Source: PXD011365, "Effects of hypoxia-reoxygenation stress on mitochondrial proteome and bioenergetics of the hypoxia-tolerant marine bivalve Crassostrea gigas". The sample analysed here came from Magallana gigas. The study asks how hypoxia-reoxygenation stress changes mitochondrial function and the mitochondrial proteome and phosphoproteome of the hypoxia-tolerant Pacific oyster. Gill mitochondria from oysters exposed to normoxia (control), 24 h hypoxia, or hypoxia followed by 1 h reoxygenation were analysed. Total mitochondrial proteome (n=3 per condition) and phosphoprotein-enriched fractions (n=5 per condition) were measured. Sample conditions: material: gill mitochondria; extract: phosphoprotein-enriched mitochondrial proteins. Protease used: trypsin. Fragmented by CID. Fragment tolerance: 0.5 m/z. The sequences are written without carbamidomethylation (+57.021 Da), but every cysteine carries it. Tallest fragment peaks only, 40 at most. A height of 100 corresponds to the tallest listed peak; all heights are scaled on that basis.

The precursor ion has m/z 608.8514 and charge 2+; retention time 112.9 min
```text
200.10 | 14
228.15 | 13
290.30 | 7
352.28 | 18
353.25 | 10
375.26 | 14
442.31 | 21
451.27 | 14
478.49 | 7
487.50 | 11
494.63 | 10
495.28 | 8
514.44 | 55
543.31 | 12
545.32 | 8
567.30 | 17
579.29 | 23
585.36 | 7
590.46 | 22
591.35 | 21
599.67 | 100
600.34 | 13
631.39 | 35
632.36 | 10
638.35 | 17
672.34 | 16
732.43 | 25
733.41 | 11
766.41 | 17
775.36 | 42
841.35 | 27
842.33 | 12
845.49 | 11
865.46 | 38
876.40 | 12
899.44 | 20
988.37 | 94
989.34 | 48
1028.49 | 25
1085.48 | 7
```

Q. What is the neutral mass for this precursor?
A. Result 1215.688 Da; calc: (m/z − 1.00728) × 2.

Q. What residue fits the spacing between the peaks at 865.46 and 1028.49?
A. It works out to 163.03, which fits tyrosine (Y) (residue mass 163.06).

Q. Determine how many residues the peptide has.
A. Residue count: 11.

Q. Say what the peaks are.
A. 352.28 = y3 +YGL | 451.27 = y4 +V | 579.29 = y5 +Q | 775.36 = y7 +PV | 876.40 = y8 +T | 442.31 = b4 | 638.35 = b6 +PV | 766.41 = b7 +Q | 865.46 = b8 +V | 1028.49 = b9 +Y | 599.67 = precursor-H2O++

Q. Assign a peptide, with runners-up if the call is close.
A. LVQTPVQVYGL
Reliability: 0.99